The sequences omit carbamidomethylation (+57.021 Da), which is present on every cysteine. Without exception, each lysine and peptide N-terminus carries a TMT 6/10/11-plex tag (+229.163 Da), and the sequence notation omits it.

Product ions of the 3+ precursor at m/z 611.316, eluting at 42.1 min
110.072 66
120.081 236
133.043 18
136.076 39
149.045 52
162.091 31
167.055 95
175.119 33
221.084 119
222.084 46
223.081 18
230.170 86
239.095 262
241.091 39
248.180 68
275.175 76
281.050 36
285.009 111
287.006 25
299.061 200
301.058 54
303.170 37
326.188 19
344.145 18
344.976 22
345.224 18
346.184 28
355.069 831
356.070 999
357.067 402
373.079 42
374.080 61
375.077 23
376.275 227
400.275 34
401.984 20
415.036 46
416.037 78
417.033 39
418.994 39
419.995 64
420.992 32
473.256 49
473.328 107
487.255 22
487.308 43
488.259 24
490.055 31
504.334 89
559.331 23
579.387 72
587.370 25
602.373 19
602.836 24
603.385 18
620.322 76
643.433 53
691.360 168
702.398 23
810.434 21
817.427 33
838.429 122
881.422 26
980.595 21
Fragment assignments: y(1) (376.275), y(2) (504.334), y(3)++ (326.188), y(5) (881.422), b(2) (473.256), b(3) (620.322), b(4) (691.360), b(5) (838.429), y(2)-NH3 (487.308), y(3)-CH4SO (587.370), y(4)-CH4SO (702.398), y(5)-CH4SO (817.427), a(5) (810.434), imm. F (120.081), cleaved tag (230.170)
Top hit: DQFAFLDDM[Oxidation]QK, probability 99%
Monoisotopic mass: 1830.9228 Da | Matched intensity: 21% | Cleavages seen: 8 of 10 | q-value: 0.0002 | Observed mass: 1830.926 Da

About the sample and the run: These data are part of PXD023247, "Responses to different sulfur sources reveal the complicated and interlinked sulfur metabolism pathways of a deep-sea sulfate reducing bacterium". Sample from Oceanidesulfovibrio marinus. Recorded for this sample: run type: fraction series; strain: CS1; material: cells. Digestion protease: trypsin. Fragmentation: HCD; instrument: Q Exactive Plus.